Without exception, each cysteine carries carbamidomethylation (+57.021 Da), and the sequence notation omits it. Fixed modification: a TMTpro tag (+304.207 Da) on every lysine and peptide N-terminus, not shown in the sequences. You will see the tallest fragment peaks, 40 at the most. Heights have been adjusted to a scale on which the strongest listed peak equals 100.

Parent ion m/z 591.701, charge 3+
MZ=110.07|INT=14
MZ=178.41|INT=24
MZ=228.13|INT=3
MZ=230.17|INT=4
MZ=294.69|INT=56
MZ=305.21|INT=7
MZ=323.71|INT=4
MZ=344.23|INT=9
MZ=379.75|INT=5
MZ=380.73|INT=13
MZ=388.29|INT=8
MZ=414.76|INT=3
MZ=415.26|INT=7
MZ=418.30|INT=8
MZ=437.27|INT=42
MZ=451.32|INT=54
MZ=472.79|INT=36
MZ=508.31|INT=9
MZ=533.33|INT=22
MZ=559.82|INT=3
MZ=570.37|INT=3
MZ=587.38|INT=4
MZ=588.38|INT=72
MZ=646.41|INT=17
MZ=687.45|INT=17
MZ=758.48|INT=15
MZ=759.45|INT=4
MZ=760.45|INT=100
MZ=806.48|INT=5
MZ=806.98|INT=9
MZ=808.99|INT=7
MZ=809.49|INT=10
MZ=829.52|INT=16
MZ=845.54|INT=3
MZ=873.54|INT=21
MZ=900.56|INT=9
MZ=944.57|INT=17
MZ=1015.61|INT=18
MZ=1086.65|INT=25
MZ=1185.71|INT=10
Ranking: {"LDLNLAAAVHK": 0.99}
Formula: C68[13C]14H139N17[15N]4O21; Taxon: Homo sapiens; Residues whose order the peaks leave open: none
Labelled peaks:
451.32	y1+
588.38	y2+
294.69	y2++
687.45	y3+
344.23	y3++
758.48	y4+
379.75	y4++
829.52	y5+
415.26	y5++
900.56	y6+
418.30	b1+
533.33	b2+
646.41	b3+
760.45	b4+
873.54	b5+
944.57	b6+
1015.61	b7+
1086.65	b8+
1185.71	b9+
570.37	y2-H2O+
845.54	a5+
228.13	int(LN)
110.07	immonium H
305.21	intact tag

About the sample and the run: Organism: Homo sapiens. Experimental condition: strain: HCT116; material: cell lysate; extract: soluble fraction after 48-58 °C heat gradient; multiplexed treatments: water control, O-acetyl-ADP-ribose, ADP-ribose, nicotinamide, NAD, AMP (1 mM each). Proteins were subjected to digestion with trypsin. Peptides were fragmented with HCD and the spectra were recorded on Orbitrap Fusion Lumos.